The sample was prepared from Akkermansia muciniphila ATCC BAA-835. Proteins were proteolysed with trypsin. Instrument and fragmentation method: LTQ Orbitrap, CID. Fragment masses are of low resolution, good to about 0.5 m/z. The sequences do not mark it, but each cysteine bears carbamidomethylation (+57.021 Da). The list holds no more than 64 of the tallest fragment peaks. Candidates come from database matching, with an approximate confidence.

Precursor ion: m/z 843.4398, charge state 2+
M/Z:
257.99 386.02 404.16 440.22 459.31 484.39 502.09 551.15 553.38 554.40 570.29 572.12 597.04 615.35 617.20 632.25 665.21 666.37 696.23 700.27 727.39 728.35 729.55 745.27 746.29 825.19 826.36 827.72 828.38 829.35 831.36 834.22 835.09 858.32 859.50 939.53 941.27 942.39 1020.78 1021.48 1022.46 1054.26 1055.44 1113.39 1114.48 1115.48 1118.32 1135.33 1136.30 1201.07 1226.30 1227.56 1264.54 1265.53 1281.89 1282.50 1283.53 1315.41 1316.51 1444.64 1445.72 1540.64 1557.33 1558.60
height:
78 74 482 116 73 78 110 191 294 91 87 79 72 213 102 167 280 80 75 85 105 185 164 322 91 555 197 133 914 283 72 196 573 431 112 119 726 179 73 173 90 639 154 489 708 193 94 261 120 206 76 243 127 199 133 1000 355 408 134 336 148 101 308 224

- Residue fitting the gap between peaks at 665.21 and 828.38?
  Observed 163.17, residue mass 163.06, matched to tyrosine (Y).

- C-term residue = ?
  Residue: lysine (K).

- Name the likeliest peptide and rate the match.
  KLENFLIYNFPCK
Estimated confidence: very strong, 99%

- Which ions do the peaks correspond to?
  - y3, 404.16
- y4, 551.15
- y5, 665.21
- y6, 828.38
- y7, 941.27
- y8, 1054.26
- y10, 1315.41
- y11, 1444.64
- y12, 1557.33
- b5, 632.25
- b6, 745.27
- b7, 858.32
- b8, 1021.48
- b9, 1135.33
- b10, 1282.50
- y3-H2O, 386.02
- y12-NH3, 1540.64
- b6-H2O, 727.39
- b6-NH3, 728.35
- b9-NH3, 1118.32
- b10-H2O, 1264.54
- b10-NH3, 1265.53
- prec-H2O^2, 834.22
- prec-NH3^2, 835.09
- y5 iso1, 666.37
- b6 iso1, 746.29
- y6 iso1, 829.35
- b7 iso1, 859.50
- y7 iso1, 942.39
- b8 iso1, 1022.46
- y8 iso1, 1055.44
- b9 iso1, 1136.30
- b10 iso1, 1283.53
- y10 iso1, 1316.51
- y11 iso1, 1445.72

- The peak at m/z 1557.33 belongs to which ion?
  What appears at m/z 1557.33 is y12, namely the last 12 residues (LENFLIYNFPCK), charge 1+.

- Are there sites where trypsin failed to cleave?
  The number of missed sites is 1: after K1.

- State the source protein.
  Beta-galactosidase (Amuc_1686, B2UM60), residues 499 to 511.